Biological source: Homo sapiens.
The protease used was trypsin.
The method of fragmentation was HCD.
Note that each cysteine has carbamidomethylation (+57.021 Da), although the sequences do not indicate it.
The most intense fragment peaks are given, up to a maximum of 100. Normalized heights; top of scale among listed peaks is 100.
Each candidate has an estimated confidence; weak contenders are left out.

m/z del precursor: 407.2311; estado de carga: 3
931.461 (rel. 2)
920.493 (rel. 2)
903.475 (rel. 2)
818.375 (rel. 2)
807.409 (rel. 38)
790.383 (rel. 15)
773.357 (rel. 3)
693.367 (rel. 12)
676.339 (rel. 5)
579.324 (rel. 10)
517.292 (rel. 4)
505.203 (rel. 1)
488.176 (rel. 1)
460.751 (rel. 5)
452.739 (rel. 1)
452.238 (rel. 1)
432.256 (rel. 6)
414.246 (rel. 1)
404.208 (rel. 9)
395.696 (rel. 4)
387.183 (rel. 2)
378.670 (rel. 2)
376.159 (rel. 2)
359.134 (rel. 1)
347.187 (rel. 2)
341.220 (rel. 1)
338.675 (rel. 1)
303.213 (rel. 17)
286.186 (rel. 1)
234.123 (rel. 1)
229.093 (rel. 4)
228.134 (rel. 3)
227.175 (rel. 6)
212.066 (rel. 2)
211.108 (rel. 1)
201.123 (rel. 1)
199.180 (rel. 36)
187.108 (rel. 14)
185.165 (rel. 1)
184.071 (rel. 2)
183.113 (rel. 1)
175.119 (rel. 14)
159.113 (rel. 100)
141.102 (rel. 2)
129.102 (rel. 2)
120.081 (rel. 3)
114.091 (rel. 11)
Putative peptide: SVLINNFEKR, probability 0.99
PTMs: none; Elemental formula: C54H90N16O16; Theoretical neutral mass: 1218.6721 Da; Mass error: -0.5 ppm; Protein: Polyglutamylase complex subunit TTLL1 (TTLL1, O95922); Protein positions: 14-23; Measured neutral mass: 1218.671 Da; Order not fixed by the main ion series: S1-V2
Identified fragments:
159.113	a2
807.409	y6
199.180	internal LI-CO
303.213	y2
790.383	y6-NH3
187.108	b2
175.119	y1
693.367	y5
579.324	y4
404.208	y6++
432.256	y3
227.175	internal LI
460.751	y7++
676.339	y5-NH3
517.292	y8++
395.696	y6-NH3++
229.093	internal NN
228.134	internal IN
120.081	immonium F
920.493	y7
347.187	y5++
376.159	internal NNF
903.475	y7-NH3
505.203	internal NNFE
452.739	y7-NH3++ 13C
414.246	y3-H2O
452.238	y7-NH3++
341.220	internal LIN
338.675	y5-NH3++
286.186	y2-NH3